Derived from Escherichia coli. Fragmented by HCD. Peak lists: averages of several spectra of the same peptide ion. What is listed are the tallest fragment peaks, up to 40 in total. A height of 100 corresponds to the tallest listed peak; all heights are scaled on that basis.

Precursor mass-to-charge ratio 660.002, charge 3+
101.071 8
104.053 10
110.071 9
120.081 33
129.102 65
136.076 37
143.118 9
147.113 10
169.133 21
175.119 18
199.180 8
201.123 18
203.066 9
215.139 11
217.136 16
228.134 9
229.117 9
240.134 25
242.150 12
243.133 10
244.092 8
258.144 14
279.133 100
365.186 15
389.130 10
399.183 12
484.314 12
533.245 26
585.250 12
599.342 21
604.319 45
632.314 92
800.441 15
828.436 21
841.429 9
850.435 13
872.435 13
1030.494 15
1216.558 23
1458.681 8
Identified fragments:
279.133  y2 +PY
533.245  b4
632.314  b5 +V
365.186  b6 2+ +P
828.436  b7 +V
1030.494  b9 +SD
1216.558  b11 +AD
1458.681  b13 +IE
850.435  b15 2+ +KL
841.429  b15-H2O 2+
604.319  a5
800.441  a7
201.123  int. DI-CO
203.066  int. SD
215.139  int. IE-CO
229.117  int. DI
240.134  int. EK-H2O
243.133  int. IE
258.144  int. EK
389.130  int. SDAD
399.183  int. PVSD
484.314  int. IEKL
585.250  int. PVSDAD
120.081  immonium F
136.076  immonium Y
Candidate: DRFNVPVSDADIEKLPY (99%)
Molecular formula: C89H136N22O29
Monoisotopic mass: 1976.9844 Da
Intensity explained: 71%
Bonds covered: 8 of 16
Source protein: Pyruvate dehydrogenase E1 component (aceE, P0AFG8)
Organism: Escherichia coli